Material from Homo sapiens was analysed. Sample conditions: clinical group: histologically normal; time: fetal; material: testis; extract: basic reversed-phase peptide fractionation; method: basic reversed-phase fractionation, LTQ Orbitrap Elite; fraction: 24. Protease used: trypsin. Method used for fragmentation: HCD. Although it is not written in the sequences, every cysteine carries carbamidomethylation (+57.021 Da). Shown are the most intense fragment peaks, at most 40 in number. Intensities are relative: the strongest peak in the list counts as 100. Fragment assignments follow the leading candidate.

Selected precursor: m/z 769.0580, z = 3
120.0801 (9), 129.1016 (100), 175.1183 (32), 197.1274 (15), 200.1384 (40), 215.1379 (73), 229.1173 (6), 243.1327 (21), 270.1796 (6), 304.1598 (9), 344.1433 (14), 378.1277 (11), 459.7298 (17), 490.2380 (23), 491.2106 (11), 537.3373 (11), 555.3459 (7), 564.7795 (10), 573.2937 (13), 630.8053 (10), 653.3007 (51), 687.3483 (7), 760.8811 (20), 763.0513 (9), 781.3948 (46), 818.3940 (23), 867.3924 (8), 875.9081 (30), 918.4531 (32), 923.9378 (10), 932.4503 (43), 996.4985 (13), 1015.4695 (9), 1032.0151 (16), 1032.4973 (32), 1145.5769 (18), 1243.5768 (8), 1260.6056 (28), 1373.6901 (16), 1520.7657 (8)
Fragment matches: Imm-F = 120.0801 | y1 = 175.1183 | int. AK = 200.1384 | a2 = 215.1379 | int. LD = 229.1173 | b2 = 243.1327 | y2 = 304.1598 | int. LDD = 344.1433 | int. DDF = 378.1277 | y6 2+ = 459.7298 | y3 = 490.2380 | int. LDDF = 491.2106 | b5-H2O = 537.3373 | b5 = 555.3459 | y8-NH3 2+ = 564.7795 | y8 2+ = 573.2937 | y9 2+ = 630.8053 | y4 = 653.3007 | y10 2+ = 687.3483 | y11 2+ = 760.8811 | precursor-H2O 3+ = 763.0513 | y5 = 781.3948 | y12 2+ = 818.3940 | y13-NH3 2+ = 867.3924 | y13 2+ = 875.9081 | y6 = 918.4531 | y14-NH3 2+ = 923.9378 | y14 2+ = 932.4503 | y15 2+ = 996.4985 | y7-NH3 = 1015.4695 | y16 2+ = 1032.0151 | y7 = 1032.4973 | y8 = 1145.5769 | y9-NH3 = 1243.5768 | y9 = 1260.6056 | y10 = 1373.6901 | y11 = 1520.7657
Rank 1: EIAKLDDFLDLNHKYWER [99%]
Modified residues: none | Elemental formula: C106H157N27O31 | Calculated mass: 2304.1539 Da | Protein's organism: Homo sapiens | Order not shown by the fragments: E1-I2